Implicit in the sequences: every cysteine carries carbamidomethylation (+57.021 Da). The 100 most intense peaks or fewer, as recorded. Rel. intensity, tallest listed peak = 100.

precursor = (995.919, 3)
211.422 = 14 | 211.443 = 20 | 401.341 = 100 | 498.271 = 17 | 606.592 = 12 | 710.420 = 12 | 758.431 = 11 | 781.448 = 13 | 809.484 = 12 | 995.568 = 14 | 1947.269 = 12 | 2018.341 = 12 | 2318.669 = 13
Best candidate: EHLSVYAVVVIASVVGFCLLVMLLLLK
Match confidence: 0.60
Neutral mass: 2984.735 Da
Identified fragments:
710.420	y12(2+)
809.484	y14(2+)

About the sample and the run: This sample is of Cricetulus griseus origin. The study asks why mutant Chinese hamster ovary cells (CHO-MG) take up less polyamine and resist the polyamine synthesis inhibitor MGBG. Label-free membrane proteomics compared four biological replicates each of wild-type CHO and CHO-MG cells, alongside genome sequencing and knockdown or complementation of ATP13A3. Sample conditions: strain: CHO cells; material: cells; extract: membrane fraction. Enzymatic digestion was performed using trypsin. Recorded on Q Exactive HF. The peak lists were processed by MaxQuant, which moves fragments of known charge to their 1+ m/z.